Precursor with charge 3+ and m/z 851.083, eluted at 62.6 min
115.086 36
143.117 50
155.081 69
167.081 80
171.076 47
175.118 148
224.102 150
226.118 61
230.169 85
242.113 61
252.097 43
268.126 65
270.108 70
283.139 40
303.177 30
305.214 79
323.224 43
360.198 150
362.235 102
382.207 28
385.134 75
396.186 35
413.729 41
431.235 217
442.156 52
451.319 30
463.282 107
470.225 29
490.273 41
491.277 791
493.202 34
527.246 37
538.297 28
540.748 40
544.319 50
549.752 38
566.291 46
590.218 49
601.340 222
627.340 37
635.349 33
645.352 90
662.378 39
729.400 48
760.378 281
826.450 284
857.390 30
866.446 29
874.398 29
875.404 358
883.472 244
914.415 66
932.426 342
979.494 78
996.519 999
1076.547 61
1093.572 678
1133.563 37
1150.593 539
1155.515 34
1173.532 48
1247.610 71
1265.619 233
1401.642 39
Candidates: {"[+304.2071]-GEPGDDGPSGLDGPP[+15.9949]GPQGLAGQR": "90%"}
Intensity explained: 91% | Bond coverage: 20 of 23 | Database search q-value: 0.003 | Residues the ladder does not order: P3-G4, P8-G10
Fragment annotation:
115.086 36 none
143.117 50 none
155.081 69 int(PG)
167.081 80 none
171.076 47 int(P[+15.9949]G)
175.118 148 y1
224.102 150 int(GPS-H2O)
226.118 61 int(PQ)
230.169 85 none
242.113 61 int(GPS)
252.097 43 none
268.126 65 int(GPP[+15.9949])
270.108 70 int(PGD)
283.139 40 int(GPQ)
303.177 30 y2
305.214 79 intact tag
323.224 43 none
360.198 150 y3
362.235 102 b1
382.207 28 none
385.134 75 int(PGDD)
396.186 35 int(P[+15.9949]GPQ)
413.729 41 y8^2+
431.235 217 y4
442.156 52 int(PGDDG)
451.319 30 none
463.282 107 a2
470.225 29 int(PSGLD)
490.273 41 none
491.277 791 b2
493.202 34 none
527.246 37 int(PSGLDG)
538.297 28 none
540.748 40 none
544.319 50 y5
549.752 38 none
566.291 46 int(P[+15.9949]GPQGL)
590.218 49 none
601.340 222 y6
627.340 37 b4-H2O
635.349 33 none
645.352 90 b4
662.378 39 none
729.400 48 y7
760.378 281 b5
826.450 284 y8
857.390 30 b6-H2O
866.446 29 y9-NH3
874.398 29 none
875.404 358 b6
883.472 244 y9
914.415 66 b7-H2O
932.426 342 b7
979.494 78 y10-NH3
996.519 999 y10
1076.547 61 y11-NH3
1093.572 678 y11
1133.563 37 y12-NH3
1150.593 539 y12
1155.515 34 b10-H2O
1173.532 48 b10
1247.610 71 y13-H2O
1265.619 233 y13
1401.642 39 b12

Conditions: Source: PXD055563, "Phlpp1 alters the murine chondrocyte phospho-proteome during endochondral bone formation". Species of origin: Mus musculus. Recorded for this sample: material: chondrocytes; extract: total protein (unenriched); fraction: 09. Protein digestion was performed with trypsin. Analysis was carried out on Orbitrap Fusion Lumos.